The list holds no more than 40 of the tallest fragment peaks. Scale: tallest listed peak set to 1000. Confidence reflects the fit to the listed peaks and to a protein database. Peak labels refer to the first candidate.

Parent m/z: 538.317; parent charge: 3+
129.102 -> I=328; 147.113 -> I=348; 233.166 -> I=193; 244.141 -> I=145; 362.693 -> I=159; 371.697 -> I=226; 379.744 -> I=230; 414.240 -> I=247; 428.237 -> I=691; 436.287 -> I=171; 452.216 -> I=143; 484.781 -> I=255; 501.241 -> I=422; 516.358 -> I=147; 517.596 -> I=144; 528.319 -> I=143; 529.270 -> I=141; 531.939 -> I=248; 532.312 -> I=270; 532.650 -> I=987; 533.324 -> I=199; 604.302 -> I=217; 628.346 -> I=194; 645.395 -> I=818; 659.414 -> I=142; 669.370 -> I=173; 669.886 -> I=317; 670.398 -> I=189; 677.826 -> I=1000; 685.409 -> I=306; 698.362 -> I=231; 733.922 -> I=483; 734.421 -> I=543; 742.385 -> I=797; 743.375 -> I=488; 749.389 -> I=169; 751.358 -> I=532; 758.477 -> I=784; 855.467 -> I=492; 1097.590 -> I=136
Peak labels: y1 +K (147.113), y4 +KLQ (516.358), y5 +E (645.395), y6 +L (758.477), y6 2+ (379.744), y7 2+ +L (436.287), y12 2+ (685.409), b2 +SR (244.141), b6 (628.346), b7 +N (742.385), b7 2+ (371.697), b8 +L (855.467), b8 2+ (428.237), b9 2+ +L (484.781), b10 +E (1097.590), b12 2+ +KL (669.886), b13 2+ +Q (733.922), y1-H2O (129.102), y9-NH3 2+ (528.319), b7-H2O 2+ (362.693), prec-H2O 3+ (532.312), prec-NH3 3+ (532.650), b13 2+ isotope (734.421)
Peptide: SRPLSSNLLEKLQK
Assignment confidence: almost certain, 99%
Also possible: nothing close
Formula: C70H125N21O22
Explained intensity: 65%
Bonds covered: 8 of 13
Precursor neutral mass: 1611.929 Da
Stretches of unproven order: S1-R2, P3-S6, K11-L12

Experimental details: Recorded for this sample: run type: standard. Precursors were fragmented using HCD. Sample: chemically synthesised peptides.